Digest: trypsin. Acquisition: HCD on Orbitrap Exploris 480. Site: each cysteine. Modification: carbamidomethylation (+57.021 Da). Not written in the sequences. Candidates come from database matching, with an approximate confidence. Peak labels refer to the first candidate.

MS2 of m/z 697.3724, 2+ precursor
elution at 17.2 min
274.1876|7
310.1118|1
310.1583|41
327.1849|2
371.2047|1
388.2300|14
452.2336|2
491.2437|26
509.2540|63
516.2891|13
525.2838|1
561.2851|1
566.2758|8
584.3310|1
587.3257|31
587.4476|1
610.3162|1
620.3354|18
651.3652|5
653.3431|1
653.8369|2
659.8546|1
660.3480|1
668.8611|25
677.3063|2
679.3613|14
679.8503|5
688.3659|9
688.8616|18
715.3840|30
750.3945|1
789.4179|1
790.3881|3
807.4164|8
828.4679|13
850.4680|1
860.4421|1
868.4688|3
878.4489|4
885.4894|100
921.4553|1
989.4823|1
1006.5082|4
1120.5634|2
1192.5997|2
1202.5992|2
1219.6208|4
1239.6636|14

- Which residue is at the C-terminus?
  Arginine, R.

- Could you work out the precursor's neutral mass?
  A neutral mass of 1392.730 Da follows from (m/z − 1.00728) × 2.

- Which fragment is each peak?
  274.1876 → y2 +VR
388.2300 → y3 +N
516.2891 → y4 +Q
587.3257 → y5 +A
715.3840 → y6 +Q
828.4679 → y7 +L
885.4894 → y8 +G
1239.6636 → y9 +K[Biotin]
620.3354 → y9++
668.8611 → y10++ +P
509.2540 → b3 +GPK[Biotin]
566.2758 → b4 +G
679.3613 → b5 +L
807.4164 → b6 +Q
878.4489 → b7 +A
1006.5082 → b8 +Q
1120.5634 → b9 +N
1219.6208 → b10 +V
610.3162 → b10++
371.2047 → y3-NH3
868.4688 → y8-NH3
660.3480 → y10-NH3++
491.2437 → b3-H2O
790.3881 → b6-NH3
860.4421 → b7-H2O
989.4823 → b8-NH3
1202.5992 → b10-NH3
651.3652 → a5
688.3659 → precursor-H2O++
688.8616 → precursor-NH3++
452.2336 → PK[Biotin] internal
525.2838 → K[Biotin]GL internal
653.3431 → K[Biotin]GLQ internal
750.3945 → PK[Biotin]GLQ internal

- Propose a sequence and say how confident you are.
  * GPK[Biotin]GLQAQNVR: high, 90%

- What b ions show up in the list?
  b3, b4, b5, b6, b7, b8, b9 and b10.

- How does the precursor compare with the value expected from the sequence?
  Error in ppm: +0.5 (calculated m/z 697.3721).

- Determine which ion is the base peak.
  m/z 885.4894 is assigned as y8, that is, the last 8 residues (GLQAQNVR), charge 1+.

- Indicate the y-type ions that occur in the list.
  y2, y3, y4, y5, y6, y7, y8, y9 and y10.